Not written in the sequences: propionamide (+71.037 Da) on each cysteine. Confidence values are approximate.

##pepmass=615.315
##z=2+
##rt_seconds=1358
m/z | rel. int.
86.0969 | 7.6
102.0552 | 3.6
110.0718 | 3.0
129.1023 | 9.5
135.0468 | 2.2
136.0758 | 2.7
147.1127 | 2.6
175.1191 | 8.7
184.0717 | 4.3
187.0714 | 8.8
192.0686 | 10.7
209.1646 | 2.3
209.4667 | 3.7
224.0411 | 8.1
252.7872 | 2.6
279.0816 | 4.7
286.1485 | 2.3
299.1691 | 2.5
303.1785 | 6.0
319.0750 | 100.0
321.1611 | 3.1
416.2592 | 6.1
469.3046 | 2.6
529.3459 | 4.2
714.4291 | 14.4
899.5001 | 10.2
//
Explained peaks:
mz,ion
175.1191,y1
303.1785,y2
416.2592,y3
529.3459,y4
714.4291,y6
899.5001,y8
286.1485,y2-NH3
184.0717,b3-H2O
299.1691,int GQI
86.0969,imm. L/I
102.0552,imm. E
Match: GSGEGQGQILQR - 0.99
Modifications: none
Calculated mass: 1228.6160 Da
Intensity explained: 30%
Source protein: Myotubularin-related protein 5 (Sbf1, Q6ZPE2)

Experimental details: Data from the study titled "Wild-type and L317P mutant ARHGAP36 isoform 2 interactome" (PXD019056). The sample comes from Mus musculus. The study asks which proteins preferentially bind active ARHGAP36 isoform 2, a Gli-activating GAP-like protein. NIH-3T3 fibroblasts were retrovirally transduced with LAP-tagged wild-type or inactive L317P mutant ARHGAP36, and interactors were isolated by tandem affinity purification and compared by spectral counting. Sample conditions: strain: NIH-3T3; material: fibroblast cells; treatment: retroviral transduction of ARHGAP36-LAP; time: 24 hours after transduction; medium: DMEM with 10% calf serum; extract: LAP tandem affinity purification (anti-GFP and S-protein beads), on-bead digest. The protease used was trypsin.